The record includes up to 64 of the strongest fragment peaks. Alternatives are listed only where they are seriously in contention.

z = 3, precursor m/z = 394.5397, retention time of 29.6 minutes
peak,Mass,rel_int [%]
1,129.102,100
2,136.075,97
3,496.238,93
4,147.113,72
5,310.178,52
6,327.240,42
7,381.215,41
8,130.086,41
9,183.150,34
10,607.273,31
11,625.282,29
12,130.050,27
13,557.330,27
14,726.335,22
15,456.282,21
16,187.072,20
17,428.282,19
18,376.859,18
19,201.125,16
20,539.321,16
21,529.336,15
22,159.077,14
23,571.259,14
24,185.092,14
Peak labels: y(1)-H2O (129.102) | y(1)-NH3 (130.086) | imm(Y) (136.075) | y(1) (147.113) | int. DA-CO (159.077) | int. DA (187.072) | y(2) (310.178) | b(3) (327.240) | y(3) (381.215) | b(4) (456.282) | y(4) (496.238) | a(5) (529.336) | b(5)-H2O (539.321) | b(5) (557.330) | y(5)-H2O (607.273) | y(5) (625.282) | y(6) (726.335)
Best match: KVVETEDAYK 0.99
Modifications: none | Share of listed intensity explained: 84% | Precursor neutral mass: 1180.597 Da

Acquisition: This sample is of Mus musculus origin. Proteolysis was carried out with trypsin. The peptide ions were fragmented by HCD; the mass spectrometer was Orbitrap Exploris 480.